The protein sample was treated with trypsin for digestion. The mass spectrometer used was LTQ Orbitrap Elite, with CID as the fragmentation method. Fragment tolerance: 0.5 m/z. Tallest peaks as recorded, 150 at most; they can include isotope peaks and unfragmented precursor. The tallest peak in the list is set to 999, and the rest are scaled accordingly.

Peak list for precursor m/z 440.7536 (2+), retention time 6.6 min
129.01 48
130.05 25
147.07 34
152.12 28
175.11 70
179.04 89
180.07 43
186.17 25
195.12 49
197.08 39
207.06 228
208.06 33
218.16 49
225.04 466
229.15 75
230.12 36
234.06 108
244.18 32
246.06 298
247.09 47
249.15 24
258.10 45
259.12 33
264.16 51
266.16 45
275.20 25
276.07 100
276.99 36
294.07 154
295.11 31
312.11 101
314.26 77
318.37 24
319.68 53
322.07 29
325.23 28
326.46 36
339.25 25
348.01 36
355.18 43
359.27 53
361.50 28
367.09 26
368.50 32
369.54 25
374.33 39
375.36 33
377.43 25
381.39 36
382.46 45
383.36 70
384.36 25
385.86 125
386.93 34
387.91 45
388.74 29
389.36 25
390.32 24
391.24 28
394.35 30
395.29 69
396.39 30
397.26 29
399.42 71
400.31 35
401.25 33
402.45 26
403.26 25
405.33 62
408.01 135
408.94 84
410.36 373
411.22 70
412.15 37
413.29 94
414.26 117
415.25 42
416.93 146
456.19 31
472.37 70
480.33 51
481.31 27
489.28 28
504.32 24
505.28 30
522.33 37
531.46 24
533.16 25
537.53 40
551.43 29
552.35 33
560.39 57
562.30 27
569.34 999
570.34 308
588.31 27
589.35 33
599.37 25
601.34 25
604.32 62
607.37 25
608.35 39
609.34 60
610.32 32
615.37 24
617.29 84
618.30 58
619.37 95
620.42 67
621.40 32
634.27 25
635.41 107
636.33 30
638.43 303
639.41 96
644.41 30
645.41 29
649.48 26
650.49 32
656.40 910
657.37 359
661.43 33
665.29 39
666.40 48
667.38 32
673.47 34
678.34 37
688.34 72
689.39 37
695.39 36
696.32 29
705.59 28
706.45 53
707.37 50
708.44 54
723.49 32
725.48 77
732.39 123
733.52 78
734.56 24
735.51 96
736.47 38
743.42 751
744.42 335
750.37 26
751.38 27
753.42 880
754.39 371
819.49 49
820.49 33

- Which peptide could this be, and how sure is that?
  * HSSPLIAR, 99%

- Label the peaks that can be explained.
  175.11  y1
197.08  a2
207.06  b2-18
225.04  b2
246.06  y2
294.07  b3-18
312.11  b3
359.27  y3
522.33  b5
569.34  y5
570.34  y5 M+1
617.29  b6-18
635.41  b6
636.33  b6 M+1
656.40  y6
657.37  y6 M+1
688.34  b7-18
689.39  b7-18 M+1
706.45  b7
743.42  y7
744.42  y7 M+1

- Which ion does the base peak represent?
  The ion at m/z 569.34 is y5, corresponding to the last 5 residues (PLIAR), charge 1+.

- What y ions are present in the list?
  y1, y2, y3, y5, y6 and y7.

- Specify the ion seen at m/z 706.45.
  The m/z 706.45 peak is b7, meaning the first 7 residues (HSSPLIA), charge 1+.

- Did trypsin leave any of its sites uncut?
  No site was missed.